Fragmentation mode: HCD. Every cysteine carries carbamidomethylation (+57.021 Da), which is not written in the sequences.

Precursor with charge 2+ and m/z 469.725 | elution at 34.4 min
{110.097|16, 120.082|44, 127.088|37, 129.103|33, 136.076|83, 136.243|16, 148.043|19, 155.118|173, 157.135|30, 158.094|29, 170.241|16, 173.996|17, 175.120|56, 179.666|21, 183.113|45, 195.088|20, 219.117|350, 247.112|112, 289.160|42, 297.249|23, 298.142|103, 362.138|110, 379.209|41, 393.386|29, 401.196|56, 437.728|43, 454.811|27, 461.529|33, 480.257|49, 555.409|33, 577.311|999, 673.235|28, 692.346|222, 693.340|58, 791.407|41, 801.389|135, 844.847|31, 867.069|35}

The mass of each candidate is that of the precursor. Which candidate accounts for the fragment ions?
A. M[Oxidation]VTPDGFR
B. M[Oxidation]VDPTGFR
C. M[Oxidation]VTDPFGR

B = M[Oxidation]VDPTGFR.

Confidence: very strong, 99%
Identified fragments:
ion	m/z
imm. F	120.082
y1-NH3	158.094
y1	175.120
b2-CH4SO	183.113
a2	219.117
b2	247.112
y5++	289.160
b3-CH4SO	298.142
b3	362.138
y3	379.209
prec-CH4SO++	437.728
y4	480.257
y5	577.311
y6	692.346
y7	791.407